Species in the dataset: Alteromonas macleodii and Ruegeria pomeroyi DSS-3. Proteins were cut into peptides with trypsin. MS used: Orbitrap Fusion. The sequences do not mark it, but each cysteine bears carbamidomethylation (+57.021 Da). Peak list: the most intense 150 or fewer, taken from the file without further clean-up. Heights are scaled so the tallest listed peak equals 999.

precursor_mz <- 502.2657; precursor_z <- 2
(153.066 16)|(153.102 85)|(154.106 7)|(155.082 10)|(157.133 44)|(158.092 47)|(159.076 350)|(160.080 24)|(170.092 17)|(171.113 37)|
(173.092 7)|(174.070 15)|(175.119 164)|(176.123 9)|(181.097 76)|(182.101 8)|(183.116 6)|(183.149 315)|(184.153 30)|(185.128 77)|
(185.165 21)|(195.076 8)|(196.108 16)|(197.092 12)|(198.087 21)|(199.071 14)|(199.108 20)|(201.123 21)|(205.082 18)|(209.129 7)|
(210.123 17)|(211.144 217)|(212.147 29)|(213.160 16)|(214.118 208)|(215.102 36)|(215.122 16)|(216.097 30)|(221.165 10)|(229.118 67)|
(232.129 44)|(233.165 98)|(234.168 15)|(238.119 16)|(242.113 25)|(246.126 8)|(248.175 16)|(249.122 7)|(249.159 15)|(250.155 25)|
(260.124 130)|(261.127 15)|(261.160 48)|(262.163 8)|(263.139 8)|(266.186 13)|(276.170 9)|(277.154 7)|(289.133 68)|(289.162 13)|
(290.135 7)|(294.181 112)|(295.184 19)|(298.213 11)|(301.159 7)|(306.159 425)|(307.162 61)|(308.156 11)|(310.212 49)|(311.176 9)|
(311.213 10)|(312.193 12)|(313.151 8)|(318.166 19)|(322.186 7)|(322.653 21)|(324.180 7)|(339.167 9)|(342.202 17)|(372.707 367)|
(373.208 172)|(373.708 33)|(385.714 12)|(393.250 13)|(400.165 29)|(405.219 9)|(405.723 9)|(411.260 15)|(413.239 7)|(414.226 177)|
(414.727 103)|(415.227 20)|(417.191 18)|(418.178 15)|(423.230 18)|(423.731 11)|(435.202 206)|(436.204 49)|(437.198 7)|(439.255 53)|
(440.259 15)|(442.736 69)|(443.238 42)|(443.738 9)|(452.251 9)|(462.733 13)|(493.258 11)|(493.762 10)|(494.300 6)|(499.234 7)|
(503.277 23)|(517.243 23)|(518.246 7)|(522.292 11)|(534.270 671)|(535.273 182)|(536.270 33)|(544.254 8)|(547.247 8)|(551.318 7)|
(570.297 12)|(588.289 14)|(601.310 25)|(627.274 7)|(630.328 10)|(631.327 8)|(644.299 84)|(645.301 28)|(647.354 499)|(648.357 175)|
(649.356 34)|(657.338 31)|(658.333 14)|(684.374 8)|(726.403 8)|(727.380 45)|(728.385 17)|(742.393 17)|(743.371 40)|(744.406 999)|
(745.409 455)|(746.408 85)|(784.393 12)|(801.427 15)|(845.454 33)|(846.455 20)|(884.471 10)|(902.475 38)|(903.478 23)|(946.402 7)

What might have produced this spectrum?
TGTPLVEMR
Confidence in the match: 99%

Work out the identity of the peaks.
y1-NH3+ at 158.092; b2+ at 159.076; b2+ isotope at 160.080; TP-CO internal at 171.113; y1+ at 175.119; y1+ isotope at 176.123; TP-H2O internal at 181.097; TP-H2O internal isotope at 182.101; PL-CO internal at 183.149; PL-CO internal isotope at 184.153; LV-CO internal at 185.165; TP internal at 199.108; VE-CO internal at 201.123; PL internal at 211.144; PL internal isotope at 212.147; LV internal at 213.160; VE internal at 229.118; a3+ at 232.129; b3-H2O+ at 242.113; b3+ at 260.124; b3+ isotope at 261.127; y2-NH3+ at 289.133; y2-NH3+ isotope at 290.135; TPL-H2O internal at 294.181; TPL-H2O internal isotope at 295.184; y2+ at 306.159; y2+ isotope at 307.162; PLV internal at 310.212; PLV internal isotope at 311.213; TPL internal at 312.193; y5++ at 324.180; b4-H2O+ at 339.167; LVE internal at 342.202; y6++ at 372.707; y6++ isotope at 373.208; y6++ 2nd isotope at 373.708; TPLV internal at 411.260; y7-H2O++ at 414.226; y7-H2O++ isotope at 414.727; y7-H2O++ 2nd isotope at 415.227; y3-H2O+ at 417.191; y3-NH3+ at 418.178; y7++ at 423.230; y7++ isotope at 423.731; y3+ at 435.202; y3+ isotope at 436.204; PLVE internal at 439.255; PLVE internal isotope at 440.259; y8-H2O++ at 442.736; y8-H2O++ isotope at 443.238; y8-H2O++ 2nd isotope at 443.738; b5-H2O+ at 452.251; precursor-H2O++ at 493.258; precursor-H2O++ isotope at 493.762; y4-NH3+ at 517.243; y4-NH3+ isotope at 518.246; y4+ at 534.270; y4+ isotope at 535.273; b6-H2O+ at 551.318; PLVEM internal at 570.297; y5-NH3+ at 630.328; y5-NH3+ isotope at 631.327; y5+ at 647.354; y5+ isotope at 648.357; y5+ 2nd isotope at 649.356; y6-H2O+ at 726.403; y6-NH3+ at 727.380; y6-NH3+ isotope at 728.385; y6+ at 744.406; y6+ isotope at 745.409; y6+ 2nd isotope at 746.408; y7+ at 845.454; y7+ isotope at 846.455; y8-H2O+ at 884.471; y8+ at 902.475; y8+ isotope at 903.478

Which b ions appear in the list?
b2 and b3.